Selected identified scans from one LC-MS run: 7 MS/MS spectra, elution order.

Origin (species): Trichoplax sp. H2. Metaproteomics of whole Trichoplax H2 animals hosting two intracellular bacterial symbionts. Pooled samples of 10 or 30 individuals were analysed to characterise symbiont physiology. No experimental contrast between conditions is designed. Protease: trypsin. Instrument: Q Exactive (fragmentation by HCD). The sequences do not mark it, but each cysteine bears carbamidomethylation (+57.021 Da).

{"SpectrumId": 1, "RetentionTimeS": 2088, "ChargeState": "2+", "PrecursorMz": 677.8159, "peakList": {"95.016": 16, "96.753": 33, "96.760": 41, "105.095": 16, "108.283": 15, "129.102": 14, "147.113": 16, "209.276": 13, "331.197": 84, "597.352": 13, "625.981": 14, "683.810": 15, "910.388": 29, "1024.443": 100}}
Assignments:
147.113 → y1 +K
331.197 → y3 +PS
910.388 → b8
1024.443 → b9 +N
129.102 → y1-H2O
Possible identities:
- GRYSSETENPSK (90%)

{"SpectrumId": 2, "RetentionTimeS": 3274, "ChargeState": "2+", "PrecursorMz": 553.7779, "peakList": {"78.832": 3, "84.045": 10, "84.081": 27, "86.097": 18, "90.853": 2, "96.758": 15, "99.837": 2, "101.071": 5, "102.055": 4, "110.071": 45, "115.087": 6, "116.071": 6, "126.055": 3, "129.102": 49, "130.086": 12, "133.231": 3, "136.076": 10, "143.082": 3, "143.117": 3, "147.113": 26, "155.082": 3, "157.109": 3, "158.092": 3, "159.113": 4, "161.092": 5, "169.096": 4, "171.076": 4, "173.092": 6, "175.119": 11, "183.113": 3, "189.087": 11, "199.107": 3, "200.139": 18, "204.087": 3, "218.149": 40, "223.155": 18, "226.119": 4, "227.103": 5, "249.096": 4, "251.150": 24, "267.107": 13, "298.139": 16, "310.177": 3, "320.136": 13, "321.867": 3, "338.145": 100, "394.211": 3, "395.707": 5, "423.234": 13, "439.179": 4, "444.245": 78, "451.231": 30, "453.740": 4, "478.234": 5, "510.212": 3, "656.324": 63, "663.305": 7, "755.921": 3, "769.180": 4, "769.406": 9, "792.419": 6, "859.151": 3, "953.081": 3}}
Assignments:
147.113 → y1 +K
218.149 → y2 +A
444.245 → y4 +PE
656.324 → y6 +PD
769.406 → y7 +I
453.740 → y8²⁺ +H
338.145 → b3 +AEH
451.231 → b4 +I
663.305 → b6 +PD
129.102 → y1-H2O
130.086 → y1-NH3
200.139 → y2-H2O
320.136 → b3-H2O
173.092 → a2
423.234 → a4
199.107 → internal-PE-CO
223.155 → internal-HI-CO
227.103 → internal-PE
249.096 → internal-EH-H2O
251.150 → internal-HI
267.107 → internal-EH
298.139 → internal-PEA
439.179 → internal-PDPE
84.045 → Imm-E-H2O
84.081 → Imm-K-NH3
86.097 → Imm-L/I
102.055 → Imm-E
110.071 → Imm-H
Possible identities:
- AEHIPDPEAK (99%)

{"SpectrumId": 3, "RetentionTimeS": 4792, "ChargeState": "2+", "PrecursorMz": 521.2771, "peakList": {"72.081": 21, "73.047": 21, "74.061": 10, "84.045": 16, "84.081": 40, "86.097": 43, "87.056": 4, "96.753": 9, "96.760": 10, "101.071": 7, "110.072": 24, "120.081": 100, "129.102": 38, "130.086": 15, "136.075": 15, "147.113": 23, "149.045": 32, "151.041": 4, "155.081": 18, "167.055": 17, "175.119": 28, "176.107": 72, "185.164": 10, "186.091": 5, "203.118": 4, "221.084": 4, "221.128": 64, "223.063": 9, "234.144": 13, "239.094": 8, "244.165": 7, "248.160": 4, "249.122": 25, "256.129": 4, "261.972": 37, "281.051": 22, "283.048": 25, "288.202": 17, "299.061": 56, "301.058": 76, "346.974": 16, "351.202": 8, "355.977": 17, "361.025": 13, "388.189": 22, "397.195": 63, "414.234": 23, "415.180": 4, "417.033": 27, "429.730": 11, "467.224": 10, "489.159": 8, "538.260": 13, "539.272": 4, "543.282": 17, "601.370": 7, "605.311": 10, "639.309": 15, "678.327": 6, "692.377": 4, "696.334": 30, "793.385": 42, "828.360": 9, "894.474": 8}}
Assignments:
147.113 → y1 +K
248.160 → y2 +T
692.377 → y6
894.474 → y8 +TT
249.122 → b2 +FT
129.102 → y1-H2O
130.086 → y1-NH3
221.128 → a2
74.061 → Imm-T
84.045 → Imm-E-H2O
84.081 → Imm-K-NH3
86.097 → Imm-L/I
120.081 → Imm-F
Possible identities:
- FTTTETITK (99%)
Apparently also in the isolation window: FTPGTAYER (2+), giving y1 175.119, y3 467.224, y4 538.260, y5 639.309, y6 696.334, y7 793.385

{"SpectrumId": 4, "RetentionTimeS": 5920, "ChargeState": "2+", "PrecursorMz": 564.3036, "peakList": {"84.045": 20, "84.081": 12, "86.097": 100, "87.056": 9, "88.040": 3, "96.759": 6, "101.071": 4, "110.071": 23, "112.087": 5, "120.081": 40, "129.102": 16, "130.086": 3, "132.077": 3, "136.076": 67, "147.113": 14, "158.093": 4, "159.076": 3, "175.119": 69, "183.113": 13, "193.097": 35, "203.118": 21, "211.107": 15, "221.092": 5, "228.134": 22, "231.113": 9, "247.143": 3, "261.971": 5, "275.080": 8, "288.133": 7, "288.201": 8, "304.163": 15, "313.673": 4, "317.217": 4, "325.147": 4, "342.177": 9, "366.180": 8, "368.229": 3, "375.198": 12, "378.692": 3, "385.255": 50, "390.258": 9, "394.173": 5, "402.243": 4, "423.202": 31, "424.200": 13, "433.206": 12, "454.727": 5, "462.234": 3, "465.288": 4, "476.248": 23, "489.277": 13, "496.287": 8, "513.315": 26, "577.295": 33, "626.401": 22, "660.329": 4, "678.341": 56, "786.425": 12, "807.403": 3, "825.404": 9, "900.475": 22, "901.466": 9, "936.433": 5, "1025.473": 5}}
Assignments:
175.119 → y1 +R
288.201 → y2 +I
385.255 → y3 +P
513.315 → y4 +Q
626.401 → y5 +I
786.425 → y6 +C
900.475 → y7 +N
228.134 → b2 +LN
342.177 → b3 +N
158.093 → y1-NH3
368.229 → y3-NH3
496.287 → y4-NH3
211.107 → b2-NH3
325.147 → b3-NH3
84.045 → Imm-Q-NH3
86.097 → Imm-L/I
87.056 → Imm-N
101.071 → Imm-Q
112.087 → Imm-R-NH3
Possible identities:
- LNNCIQPIR (99%)

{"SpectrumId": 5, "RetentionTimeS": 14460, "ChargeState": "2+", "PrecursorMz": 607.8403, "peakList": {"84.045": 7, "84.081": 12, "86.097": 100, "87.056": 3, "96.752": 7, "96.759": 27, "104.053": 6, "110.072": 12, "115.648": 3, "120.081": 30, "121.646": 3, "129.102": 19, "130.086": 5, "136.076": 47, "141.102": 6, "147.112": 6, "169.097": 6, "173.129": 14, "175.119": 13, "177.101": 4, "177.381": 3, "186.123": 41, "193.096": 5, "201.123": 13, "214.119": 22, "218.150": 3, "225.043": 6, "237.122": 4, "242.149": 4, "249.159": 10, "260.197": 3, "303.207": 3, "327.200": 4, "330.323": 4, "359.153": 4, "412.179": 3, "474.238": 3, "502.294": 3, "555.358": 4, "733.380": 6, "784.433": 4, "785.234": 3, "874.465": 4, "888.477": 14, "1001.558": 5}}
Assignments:
147.112 → y1 +K
218.150 → y2 +A
502.294 → y5 +GNL
888.477 → y9
1001.558 → y10 +I
214.119 → b2 +NV
327.200 → b3 +I
129.102 → y1-H2O
130.086 → y1-NH3
201.123 → y2-NH3
784.433 → y8-NH3
87.056 → a1
186.123 → a2
242.149 → internal-AIG
84.081 → Imm-K-NH3
86.097 → Imm-L/I
Possible identities:
- NVISDAIGNLAK (90%)

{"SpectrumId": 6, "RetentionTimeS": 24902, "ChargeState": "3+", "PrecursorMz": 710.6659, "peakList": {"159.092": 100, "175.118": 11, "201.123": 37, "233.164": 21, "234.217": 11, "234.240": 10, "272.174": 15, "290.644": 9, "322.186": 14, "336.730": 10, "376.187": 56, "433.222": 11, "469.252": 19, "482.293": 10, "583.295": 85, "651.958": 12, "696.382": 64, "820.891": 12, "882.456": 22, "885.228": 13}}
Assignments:
175.118 → y1 +R
322.186 → y2 +F
469.252 → y3 +F
583.295 → y4 +N
696.382 → y5 +I
882.456 → y6 +W
376.187 → b3 +LFD
433.222 → y6-NH3²⁺
233.164 → a2
159.092 → Imm-W
Possible identities:
- LFDIDIDDDGEWINFFR (90%)

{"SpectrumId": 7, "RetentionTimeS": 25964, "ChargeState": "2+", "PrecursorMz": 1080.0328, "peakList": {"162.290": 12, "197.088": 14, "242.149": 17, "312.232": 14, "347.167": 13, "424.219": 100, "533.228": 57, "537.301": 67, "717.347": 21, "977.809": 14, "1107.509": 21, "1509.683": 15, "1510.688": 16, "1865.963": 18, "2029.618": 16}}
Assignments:
347.167 → y3 +GDR
533.228 → y5 +GE
717.347 → y7 +LA
1107.509 → y10 +NEF
1509.683 → y14
424.219 → b4
537.301 → b5 +L
242.149 → internal-LQ
1510.688 → y14 M+1
Possible identities:
- (pyro)-QALQLLTDSVNEFLAGEGDR (90%)